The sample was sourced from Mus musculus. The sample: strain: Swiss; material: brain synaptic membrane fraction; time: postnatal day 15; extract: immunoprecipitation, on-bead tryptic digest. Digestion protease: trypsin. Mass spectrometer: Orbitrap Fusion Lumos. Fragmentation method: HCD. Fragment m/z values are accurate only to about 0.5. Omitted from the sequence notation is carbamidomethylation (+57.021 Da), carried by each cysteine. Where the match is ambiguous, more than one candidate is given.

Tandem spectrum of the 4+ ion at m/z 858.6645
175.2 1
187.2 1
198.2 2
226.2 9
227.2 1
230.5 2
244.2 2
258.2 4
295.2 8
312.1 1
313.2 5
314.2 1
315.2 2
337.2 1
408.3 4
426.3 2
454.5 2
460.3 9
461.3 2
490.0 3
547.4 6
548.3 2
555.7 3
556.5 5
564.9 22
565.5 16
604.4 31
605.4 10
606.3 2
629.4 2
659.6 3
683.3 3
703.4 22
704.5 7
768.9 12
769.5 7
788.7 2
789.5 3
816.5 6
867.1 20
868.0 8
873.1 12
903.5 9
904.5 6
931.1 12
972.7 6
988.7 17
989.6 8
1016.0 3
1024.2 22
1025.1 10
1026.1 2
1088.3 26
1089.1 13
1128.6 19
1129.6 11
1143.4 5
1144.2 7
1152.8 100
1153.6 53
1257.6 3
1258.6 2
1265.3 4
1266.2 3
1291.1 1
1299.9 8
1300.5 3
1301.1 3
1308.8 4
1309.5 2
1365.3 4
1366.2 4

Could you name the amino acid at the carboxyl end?
Arginine, written R.

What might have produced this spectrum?
ERSYLEEAPERSEGVQDAQEPQSLVGSPSTR
Certainty: 98%

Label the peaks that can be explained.
175.2 (y1); 460.3 (y4); 547.4 (y5); 604.4 (y6); 703.4 (y7); 816.5 (y8); 903.5 (y9); 1128.6 (y11); 564.9 (y11^2+); 629.4 (y12^2+); 490.0 (b8^2+); 867.1 (b15^2+); 931.1 (b16^2+); 988.7 (b17^2+); 1088.3 (b19^2+); 1152.8 (b20^2+); 768.9 (b20^3+); 1265.3 (b22^2+); 1308.8 (b23^2+); 873.1 (b23^3+); 1365.3 (b24^2+); 1024.2 (b18^2+ or b28^3+); 461.3 (y4 M+1); 548.3 (y5 M+1); 605.4 (y6 M+1); 704.5 (y7 M+1); 904.5 (y9 M+1); 1129.6 (y11 M+1)

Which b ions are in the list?
b8, b15, b16, b17, b19, b20, b22, b23 and b24.